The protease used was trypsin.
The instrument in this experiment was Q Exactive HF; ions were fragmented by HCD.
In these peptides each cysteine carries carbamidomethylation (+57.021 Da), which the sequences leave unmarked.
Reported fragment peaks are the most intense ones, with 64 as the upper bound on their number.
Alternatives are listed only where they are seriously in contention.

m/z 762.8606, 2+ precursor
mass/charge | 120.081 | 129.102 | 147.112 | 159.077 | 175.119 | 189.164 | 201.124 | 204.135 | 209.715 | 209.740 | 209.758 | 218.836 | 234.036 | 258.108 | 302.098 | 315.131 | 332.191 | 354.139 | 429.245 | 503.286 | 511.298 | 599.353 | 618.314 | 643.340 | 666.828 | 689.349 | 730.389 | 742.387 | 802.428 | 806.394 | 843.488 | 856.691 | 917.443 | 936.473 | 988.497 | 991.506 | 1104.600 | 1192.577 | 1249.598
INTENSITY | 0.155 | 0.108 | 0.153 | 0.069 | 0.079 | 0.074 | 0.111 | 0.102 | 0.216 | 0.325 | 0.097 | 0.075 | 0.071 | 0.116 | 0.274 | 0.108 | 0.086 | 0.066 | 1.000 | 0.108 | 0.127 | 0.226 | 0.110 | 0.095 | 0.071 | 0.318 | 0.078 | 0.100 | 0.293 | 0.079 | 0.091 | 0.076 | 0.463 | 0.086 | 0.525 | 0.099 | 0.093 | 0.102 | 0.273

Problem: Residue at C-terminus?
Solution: Lysine (K)

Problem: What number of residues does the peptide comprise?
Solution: Residue count: 15.

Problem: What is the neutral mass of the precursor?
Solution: 1523.707 Da, calculated as (m/z − 1.00728) × 2.

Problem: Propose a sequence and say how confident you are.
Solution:
1. SSTGGFADLADNIEK | high

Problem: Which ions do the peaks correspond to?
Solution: 120.081 is Imm-F; 129.102 is y1-18; 147.112 is y1; 159.077 is int(TG); 258.108 is b3-18; 315.131 is b4-18; 503.286 is y4; 618.314 is y5; 666.828 is y13-18^2; 689.349 is y6; 802.428 is y7; 917.443 is y8; 988.497 is y9; 1192.577 is y11; 1249.598 is y12

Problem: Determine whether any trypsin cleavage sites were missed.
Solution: None were missed.

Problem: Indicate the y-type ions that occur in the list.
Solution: y1, y4, y5, y6, y7, y8, y9, y11 and y12.